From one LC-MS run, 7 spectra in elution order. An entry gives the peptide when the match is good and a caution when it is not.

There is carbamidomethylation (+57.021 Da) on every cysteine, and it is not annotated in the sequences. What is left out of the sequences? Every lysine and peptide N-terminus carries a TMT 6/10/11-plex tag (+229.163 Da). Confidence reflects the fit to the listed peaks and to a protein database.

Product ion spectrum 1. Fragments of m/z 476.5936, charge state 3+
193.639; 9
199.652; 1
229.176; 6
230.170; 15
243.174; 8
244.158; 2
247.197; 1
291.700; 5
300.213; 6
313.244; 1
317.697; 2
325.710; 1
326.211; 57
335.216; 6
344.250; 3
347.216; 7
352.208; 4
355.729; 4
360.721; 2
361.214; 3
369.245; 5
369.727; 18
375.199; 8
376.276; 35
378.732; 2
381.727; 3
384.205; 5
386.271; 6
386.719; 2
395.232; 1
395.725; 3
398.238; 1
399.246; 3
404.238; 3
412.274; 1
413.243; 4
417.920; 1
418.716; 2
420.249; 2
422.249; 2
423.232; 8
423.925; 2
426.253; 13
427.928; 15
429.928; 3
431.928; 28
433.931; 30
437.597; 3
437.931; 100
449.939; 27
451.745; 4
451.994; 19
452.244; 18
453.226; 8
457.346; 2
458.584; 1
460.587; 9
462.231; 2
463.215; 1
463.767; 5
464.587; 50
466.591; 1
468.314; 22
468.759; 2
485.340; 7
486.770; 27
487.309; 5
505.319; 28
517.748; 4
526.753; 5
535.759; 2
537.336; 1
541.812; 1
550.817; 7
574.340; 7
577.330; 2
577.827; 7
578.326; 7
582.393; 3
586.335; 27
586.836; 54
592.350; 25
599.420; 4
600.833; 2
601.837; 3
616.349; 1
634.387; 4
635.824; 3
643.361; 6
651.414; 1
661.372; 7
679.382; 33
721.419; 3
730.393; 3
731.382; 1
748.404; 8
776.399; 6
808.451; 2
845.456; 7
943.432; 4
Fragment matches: 376.276 -> y1 +K, 505.319 -> y2 +E, 592.350 -> y3 +S, 679.382 -> y4 +S, 943.432 -> y6 +PS(ph), 386.271 -> b1 +R, 193.639 -> b1++, 485.340 -> b2 +V, 243.174 -> b2++, 582.393 -> b3 +P, 291.700 -> b3++, 375.199 -> b4++ +S(ph), 418.716 -> b5++ +S, 462.231 -> b6++ +S, 526.753 -> b7++ +E, 487.309 -> y2-H2O, 244.158 -> y2-H2O++, 574.340 -> y3-H2O, 661.372 -> y4-H2O, 748.404 -> y5-H3PO4, 845.456 -> y6-H3PO4, 423.232 -> y6-H3PO4++, 463.215 -> y6-H2O++, 468.314 -> b2-NH3, 651.414 -> b4-H3PO4, 731.382 -> b4-H2O, 326.211 -> b4-H3PO4++, 369.727 -> b5-H3PO4++, 413.243 -> b6-H3PO4++, 453.226 -> b6-H2O++, 517.748 -> b7-H2O++, 457.346 -> a2, 230.170 -> tag ion
Peptide: RVPS(ph)SSEK - almost certain, 99%
Neutral mass: 1426.759 Da

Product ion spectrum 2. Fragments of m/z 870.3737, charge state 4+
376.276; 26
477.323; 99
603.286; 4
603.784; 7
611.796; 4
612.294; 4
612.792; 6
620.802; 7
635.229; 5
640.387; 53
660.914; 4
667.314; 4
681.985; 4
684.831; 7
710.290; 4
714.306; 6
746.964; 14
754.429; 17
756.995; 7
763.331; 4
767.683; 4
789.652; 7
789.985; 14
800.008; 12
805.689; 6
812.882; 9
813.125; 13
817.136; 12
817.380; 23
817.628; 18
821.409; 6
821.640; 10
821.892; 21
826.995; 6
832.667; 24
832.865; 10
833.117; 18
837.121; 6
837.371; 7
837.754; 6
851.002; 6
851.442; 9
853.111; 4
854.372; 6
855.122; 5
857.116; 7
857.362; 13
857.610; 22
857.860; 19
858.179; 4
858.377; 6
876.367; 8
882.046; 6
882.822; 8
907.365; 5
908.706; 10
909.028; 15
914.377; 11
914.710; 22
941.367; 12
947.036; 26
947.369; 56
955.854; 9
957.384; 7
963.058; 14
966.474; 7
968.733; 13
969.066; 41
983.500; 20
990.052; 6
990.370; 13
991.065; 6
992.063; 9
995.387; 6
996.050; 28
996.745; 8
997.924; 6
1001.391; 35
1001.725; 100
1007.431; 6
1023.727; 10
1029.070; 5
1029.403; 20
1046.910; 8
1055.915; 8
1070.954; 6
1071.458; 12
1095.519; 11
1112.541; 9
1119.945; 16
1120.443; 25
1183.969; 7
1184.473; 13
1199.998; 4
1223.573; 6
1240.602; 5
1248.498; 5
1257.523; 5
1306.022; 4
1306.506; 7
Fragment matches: 376.276 -> y1 +K, 477.323 -> y2 +T, 640.387 -> y3 +Y, 754.429 -> y4 +N, 983.500 -> y6 +DN, 1112.541 -> y7 +E, 1240.602 -> y8 +Q, 620.802 -> y8++, 684.831 -> y9++ +Q, 635.229 -> b8++, 955.854 -> b13++, 1055.915 -> b15++ +SL, 1119.945 -> b16++ +Q, 746.964 -> b16+++, 1183.969 -> b17++ +Q, 789.652 -> b17+++, 1248.498 -> b18++ +E, 832.667 -> b18+++, 909.028 -> b20+++ +DN, 947.036 -> b21+++ +N, 1001.391 -> b22+++ +Y, 851.442 -> y5-NH3, 966.474 -> y6-NH3, 1095.519 -> y7-NH3, 1223.573 -> y8-NH3, 611.796 -> y8-H2O++, 612.294 -> y8-NH3++, 990.370 -> b14-H2O++, 1046.910 -> b15-H2O++, 1070.954 -> b16-H3PO4++, 612.792 -> y8-NH3++ iso1, 789.985 -> b17+++ iso1, 947.369 -> b21+++ iso1, 1001.725 -> b22+++ iso1, 1071.458 -> b16-H3PO4++ iso1, 1120.443 -> b16++ iso1, 1184.473 -> b17++ iso1
Peptide: S(ph)THS(ph)HQSDHQNDFSLQQEDNNYTK - less likely, 25%; else STHS(ph)HQS(ph)DHQNDFSLQQEDNNYTK - less likely, 20%; else ST(ph)HS(ph)HQSDHQNDFSLQQEDNNYTK - less likely, 20%; else S(ph)T(ph)HSHQSDHQNDFSLQQEDNNYTK - less likely, 10%
Neutral mass: 3477.466 Da

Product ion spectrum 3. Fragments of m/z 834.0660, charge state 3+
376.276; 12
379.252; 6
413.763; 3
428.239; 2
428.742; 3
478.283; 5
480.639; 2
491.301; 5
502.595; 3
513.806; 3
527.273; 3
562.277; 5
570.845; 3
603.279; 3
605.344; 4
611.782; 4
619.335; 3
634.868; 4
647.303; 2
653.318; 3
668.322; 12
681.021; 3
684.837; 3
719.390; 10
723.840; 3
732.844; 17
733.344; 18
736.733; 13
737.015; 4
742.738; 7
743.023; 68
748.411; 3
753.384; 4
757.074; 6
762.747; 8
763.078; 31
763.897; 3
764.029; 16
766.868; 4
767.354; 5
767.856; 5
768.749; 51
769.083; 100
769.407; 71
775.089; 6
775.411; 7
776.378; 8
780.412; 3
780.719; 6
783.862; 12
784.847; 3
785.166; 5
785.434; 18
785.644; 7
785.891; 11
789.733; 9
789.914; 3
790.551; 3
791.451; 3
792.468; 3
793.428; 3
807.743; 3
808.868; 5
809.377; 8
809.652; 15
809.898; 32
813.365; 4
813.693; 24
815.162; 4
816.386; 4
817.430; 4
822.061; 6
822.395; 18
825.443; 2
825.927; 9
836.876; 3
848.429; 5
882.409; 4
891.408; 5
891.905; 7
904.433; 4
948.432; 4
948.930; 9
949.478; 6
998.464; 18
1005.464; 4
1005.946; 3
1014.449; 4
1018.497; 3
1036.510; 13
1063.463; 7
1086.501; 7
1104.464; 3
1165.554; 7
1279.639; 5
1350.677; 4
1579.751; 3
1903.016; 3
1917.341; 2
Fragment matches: 376.276 -> y1 +K, 491.301 -> y2 +D, 605.344 -> y3 +N, 719.390 -> y4 +N, 848.429 -> y5 +E, 949.478 -> y6 +T, 1036.510 -> y7 +S, 1165.554 -> y8 +E, 428.239 -> b3++ +S(ph)KT, 611.782 -> b6++ +S(ph)EA, 668.322 -> b7++ +L, 732.844 -> b8++ +E, 891.408 -> b11++ +STE, 948.432 -> b12++ +N, 1005.464 -> b13++ +N, 1018.497 -> y7-H2O, 379.252 -> b3-H3PO4++, 527.273 -> b5-H3PO4++, 619.335 -> b7-H3PO4++, 723.840 -> b8-H2O++, 767.354 -> b9-H2O++, 767.856 -> b9-NH3++, 882.409 -> b11-H2O++, 428.742 -> b3++ iso1, 733.344 -> b8++ iso1, 891.905 -> b11++ iso1
Peptide: S(ph)KTS(ph)EALESTENNDK - more likely than not, 70%; else SKT(ph)S(ph)EALESTENNDK - less likely, 30%
Neutral mass: 2499.176 Da

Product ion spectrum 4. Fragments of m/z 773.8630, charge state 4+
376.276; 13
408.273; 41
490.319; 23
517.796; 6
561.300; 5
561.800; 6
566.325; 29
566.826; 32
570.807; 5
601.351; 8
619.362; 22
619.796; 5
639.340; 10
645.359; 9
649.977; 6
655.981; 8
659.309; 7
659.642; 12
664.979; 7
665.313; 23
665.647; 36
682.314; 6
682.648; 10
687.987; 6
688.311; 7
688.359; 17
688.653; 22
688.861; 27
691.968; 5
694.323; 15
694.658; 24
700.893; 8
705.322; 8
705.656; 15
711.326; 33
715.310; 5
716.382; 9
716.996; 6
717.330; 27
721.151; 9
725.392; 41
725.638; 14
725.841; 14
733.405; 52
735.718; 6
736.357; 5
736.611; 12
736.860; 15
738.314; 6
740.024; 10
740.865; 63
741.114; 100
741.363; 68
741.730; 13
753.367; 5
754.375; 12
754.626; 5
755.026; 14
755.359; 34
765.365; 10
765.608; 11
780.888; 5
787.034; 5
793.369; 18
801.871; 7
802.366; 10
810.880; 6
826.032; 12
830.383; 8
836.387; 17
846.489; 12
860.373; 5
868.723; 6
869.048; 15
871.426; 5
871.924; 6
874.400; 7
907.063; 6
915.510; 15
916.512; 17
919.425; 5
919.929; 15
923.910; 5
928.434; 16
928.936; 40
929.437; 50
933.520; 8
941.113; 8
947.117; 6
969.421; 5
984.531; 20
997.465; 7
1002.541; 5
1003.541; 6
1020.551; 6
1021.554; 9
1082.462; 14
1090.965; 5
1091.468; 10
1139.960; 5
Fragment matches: 376.276 -> y1 +K, 490.319 -> y2 +N, 619.362 -> y3 +E, 733.405 -> y4 +N, 846.489 -> y5 +I, 933.520 -> y6 +S, 1020.551 -> y7 +S, 408.273 -> b3++ +IKD, 566.325 -> b6++ +SND, 688.359 -> b8++ +ED, 601.351 -> y3-H2O, 716.382 -> y4-NH3, 915.510 -> y6-H2O, 1002.541 -> y7-H2O, 736.860 -> b9-H2O++, 919.425 -> b12-H3PO4++, 566.826 -> b6++ iso1, 688.861 -> b8++ iso1, 916.512 -> y6-H2O iso1, 1003.541 -> y7-H2O iso1
Peptide: IKDSNDEDDS(ph)YDHSSINENK - about even, 60%; else IKDSNDEDDSYDHS(ph)SINENK - less likely, 20%; else IKDSNDEDDSYDHSS(ph)INENK - less likely, 10%
Neutral mass: 3091.423 Da

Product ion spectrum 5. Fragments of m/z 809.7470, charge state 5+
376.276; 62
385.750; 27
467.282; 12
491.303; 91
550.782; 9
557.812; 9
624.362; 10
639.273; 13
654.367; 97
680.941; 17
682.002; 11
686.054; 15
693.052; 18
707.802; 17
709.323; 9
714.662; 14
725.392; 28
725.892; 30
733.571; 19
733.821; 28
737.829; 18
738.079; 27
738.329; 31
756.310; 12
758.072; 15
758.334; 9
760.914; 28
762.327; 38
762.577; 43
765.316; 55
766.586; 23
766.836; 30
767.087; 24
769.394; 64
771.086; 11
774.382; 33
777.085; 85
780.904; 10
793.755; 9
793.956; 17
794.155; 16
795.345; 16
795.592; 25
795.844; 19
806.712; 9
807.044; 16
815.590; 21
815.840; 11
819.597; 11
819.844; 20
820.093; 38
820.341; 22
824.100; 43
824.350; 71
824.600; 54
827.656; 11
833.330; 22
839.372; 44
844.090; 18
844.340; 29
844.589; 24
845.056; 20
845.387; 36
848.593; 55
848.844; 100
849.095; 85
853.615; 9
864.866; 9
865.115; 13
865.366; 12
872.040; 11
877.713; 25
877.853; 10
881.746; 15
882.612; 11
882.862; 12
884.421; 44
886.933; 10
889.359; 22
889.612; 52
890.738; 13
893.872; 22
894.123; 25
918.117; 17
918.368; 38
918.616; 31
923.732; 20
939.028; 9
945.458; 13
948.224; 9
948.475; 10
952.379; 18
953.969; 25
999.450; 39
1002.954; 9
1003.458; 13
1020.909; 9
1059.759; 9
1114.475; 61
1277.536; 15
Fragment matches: 376.276 -> y1 +K, 491.303 -> y2 +D, 654.367 -> y3 +Y, 769.394 -> y4 +D, 884.421 -> y5 +D, 999.450 -> y6 +D, 1114.475 -> y7 +D, 1277.536 -> y8 +Y, 639.273 -> y8++, 707.802 -> y9++ +H, 765.316 -> y10++ +D, 952.379 -> y13++ +MQD, 1020.909 -> y14++ +H, 680.941 -> y14+++, 833.330 -> y18+++, 1059.759 -> y24+++, 774.382 -> b9++, 1002.954 -> b13++, 714.662 -> b14+++ +H, 758.334 -> b15+++ +M, 839.372 -> b17+++ +QD, 877.713 -> b18+++ +D, 756.310 -> y10-H2O++, 877.853 -> y12-H2O++, 385.750 -> b3-H3PO4++, 467.282 -> b4-H3PO4++, 550.782 -> b5-H2O++, 624.362 -> b7-H3PO4++, 725.392 -> b9-H3PO4++, 953.969 -> b13-H3PO4++, 725.892 -> b9-H3PO4++ iso1, 1003.458 -> b13++ iso1
Peptide: KNS(ph)YSLNSDNNNDHMQDDHYDDDDYDK - highly likely, 95%
Neutral mass: 4043.699 Da

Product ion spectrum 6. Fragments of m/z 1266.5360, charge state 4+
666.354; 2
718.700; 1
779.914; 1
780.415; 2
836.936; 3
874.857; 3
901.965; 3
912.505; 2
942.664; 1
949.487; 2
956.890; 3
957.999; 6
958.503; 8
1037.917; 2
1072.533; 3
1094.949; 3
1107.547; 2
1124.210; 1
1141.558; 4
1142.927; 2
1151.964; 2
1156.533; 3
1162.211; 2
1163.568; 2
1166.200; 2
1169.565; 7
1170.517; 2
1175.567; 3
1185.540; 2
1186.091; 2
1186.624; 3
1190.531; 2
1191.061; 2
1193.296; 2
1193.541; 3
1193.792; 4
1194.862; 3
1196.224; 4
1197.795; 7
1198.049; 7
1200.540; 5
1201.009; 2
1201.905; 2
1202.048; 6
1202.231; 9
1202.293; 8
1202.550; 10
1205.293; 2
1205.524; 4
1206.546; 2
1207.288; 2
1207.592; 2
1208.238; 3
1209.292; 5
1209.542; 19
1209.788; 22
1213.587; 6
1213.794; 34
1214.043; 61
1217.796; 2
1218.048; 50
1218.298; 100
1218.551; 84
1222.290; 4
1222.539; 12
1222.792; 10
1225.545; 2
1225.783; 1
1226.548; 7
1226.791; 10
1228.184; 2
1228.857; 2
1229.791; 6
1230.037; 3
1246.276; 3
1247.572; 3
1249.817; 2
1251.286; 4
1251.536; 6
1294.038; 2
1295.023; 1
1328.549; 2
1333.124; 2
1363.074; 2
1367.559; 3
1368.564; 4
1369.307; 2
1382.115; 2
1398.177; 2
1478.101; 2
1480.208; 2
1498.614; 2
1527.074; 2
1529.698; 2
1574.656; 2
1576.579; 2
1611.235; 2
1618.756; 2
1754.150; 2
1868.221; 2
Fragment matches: 666.354 -> y9++, 779.914 -> y11++ +NI, 836.936 -> y12++ +N, 957.999 -> y14++ +LE, 1072.533 -> y16++ +ND, 1367.559 -> b10, 949.487 -> y14-NH3++, 780.415 -> y11++ iso1, 958.503 -> y14++ iso1, 1368.564 -> b10 iso1
Peptide: DSTENNM(ox)NTDEHNYYNNGNIS(ph)S(ph)NDLENNIQTNNRNNNK - less likely, 20%; else DS(ph)TENNM(ox)NTDEHNYYNNGNISS(ph)NDLENNIQTNNRNNNK - less likely, 10%; else DS(ph)TENNM(ox)NTDEHNYYNNGNIS(ph)SNDLENNIQTNNRNNNK - less likely, 5%
Neutral mass: 5062.115 Da

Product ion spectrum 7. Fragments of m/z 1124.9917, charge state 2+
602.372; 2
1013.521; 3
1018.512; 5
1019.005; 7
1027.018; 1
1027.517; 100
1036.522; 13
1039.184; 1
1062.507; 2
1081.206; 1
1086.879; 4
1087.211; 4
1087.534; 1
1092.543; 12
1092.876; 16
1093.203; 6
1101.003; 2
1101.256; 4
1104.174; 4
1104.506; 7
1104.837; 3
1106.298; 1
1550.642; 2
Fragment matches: 602.372 -> y3 +PEK, 1550.642 -> y10-NH3
Peptide: S(ph)RES(ph)YFMNNEPEK - about even, 45%; else S(ph)RESY(ph)FMNNEPEK - less likely, 5%; else SRES(ph)Y(ph)FMNNEPEK - less likely, 5%
Neutral mass: 2247.969 Da

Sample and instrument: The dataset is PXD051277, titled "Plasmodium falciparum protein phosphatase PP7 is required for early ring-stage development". The sample was taken from Plasmodium falciparum 3D7. Experimental condition: strain: 3D7 DiCre PP7-HA:loxP; material: schizonts (saponin-lysed parasite pellet); medium: RPMI 1640 with Albumax II in human erythrocytes; extract: SMOAC phosphopeptide enrichment, basic reversed-phase fractionation; tmt channels: vehicle (DMSO) vs rapamycin-induced PP7 disruption, 5 each; fraction: fraction 4. Proteolysis: trypsin. Spectra were acquired by CID fragmentation; the instrument was Orbitrap Eclipse.